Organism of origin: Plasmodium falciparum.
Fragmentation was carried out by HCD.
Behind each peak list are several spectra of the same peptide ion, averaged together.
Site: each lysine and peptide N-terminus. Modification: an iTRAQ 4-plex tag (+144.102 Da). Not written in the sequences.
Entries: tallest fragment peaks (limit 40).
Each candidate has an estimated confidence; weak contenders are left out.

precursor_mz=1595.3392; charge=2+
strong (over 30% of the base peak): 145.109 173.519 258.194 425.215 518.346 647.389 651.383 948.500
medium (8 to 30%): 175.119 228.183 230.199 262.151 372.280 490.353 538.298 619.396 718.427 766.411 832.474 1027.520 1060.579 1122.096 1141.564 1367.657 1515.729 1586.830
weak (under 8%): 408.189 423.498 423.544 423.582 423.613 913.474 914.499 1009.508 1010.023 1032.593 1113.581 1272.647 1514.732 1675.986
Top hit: IIFEANDILTKEFPENNFDLIYSR
How sure: very high
Formula: C142[13C]6H225N33[15N]2O43; Protein: Phosphoethanolamine N-methyltransferase (PMT, Q8IDQ9); Location: 104-127
Peak labels: [(175.119, "y1"), (262.151, "y2"), (425.215, "y3"), (538.298, "y4"), (651.383, "y5"), (766.411, "y6"), (913.474, "y7"), (1027.520, "y8"), (1141.564, "y9"), (1367.657, "y11"), (1514.732, "y12"), (1122.096, "y17^2"), (258.194, "b1"), (518.346, "b3"), (647.389, "b4"), (718.427, "b5"), (832.474, "b6"), (1060.579, "b8"), (408.189, "y3-17"), (1009.508, "y8-18"), (1113.581, "y17-17^2"), (230.199, "a1"), (490.353, "a3"), (619.396, "a4"), (1032.593, "a8"), (1586.830, "parent-17^2"), (145.109, "tag ion"), (1515.729, "y12 13C")]